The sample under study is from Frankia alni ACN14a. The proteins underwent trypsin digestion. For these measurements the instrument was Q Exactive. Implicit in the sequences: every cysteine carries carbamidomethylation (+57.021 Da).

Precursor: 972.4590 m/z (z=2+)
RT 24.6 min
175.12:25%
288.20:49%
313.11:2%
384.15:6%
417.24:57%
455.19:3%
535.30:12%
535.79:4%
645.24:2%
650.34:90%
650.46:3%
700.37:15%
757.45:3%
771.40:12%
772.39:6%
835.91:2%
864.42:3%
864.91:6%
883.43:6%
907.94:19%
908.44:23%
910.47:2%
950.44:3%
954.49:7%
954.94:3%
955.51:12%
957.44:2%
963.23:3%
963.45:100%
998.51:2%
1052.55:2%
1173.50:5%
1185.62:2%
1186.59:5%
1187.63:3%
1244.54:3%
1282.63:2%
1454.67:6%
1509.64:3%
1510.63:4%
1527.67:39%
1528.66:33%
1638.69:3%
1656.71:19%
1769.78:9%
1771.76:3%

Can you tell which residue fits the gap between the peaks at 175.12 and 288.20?
The observed gap, 113.08, agrees with the residue mass of leucine or isoleucine (L/I), 113.08.

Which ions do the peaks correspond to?
y1: 175.12
y2: 288.20
y3: 417.24
y6: 700.37
y7: 771.40
y10++: 535.30
y12++: 650.34
y17++: 835.91
y18++: 864.42
y19++: 907.94
b8: 645.24
b13: 1173.50
b14: 1244.54
b17: 1527.67
b18: 1656.71
b19: 1769.78
y8-NH3: 910.47
y10-NH3: 1052.55
y12-NH3: 1282.63
y14-NH3: 1454.67
b4-H2O: 313.11
b5-H2O: 384.15
b6-H2O: 455.19
b17-H2O: 1509.64
b17-NH3: 1510.63
b18-H2O: 1638.69
prec-H2O++: 963.45
y19++ isotope: 908.44

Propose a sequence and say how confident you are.
1) ESGGAAGDTEAARAPADELR (0.99)

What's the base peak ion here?
m/z 963.45 is labelled prec-H2O++, which refers to the whole peptide after loss of water.

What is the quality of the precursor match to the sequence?
The theoretical m/z is 972.4563, which gives an error of +2.8 ppm.

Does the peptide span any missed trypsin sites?
After R13; 1 in total.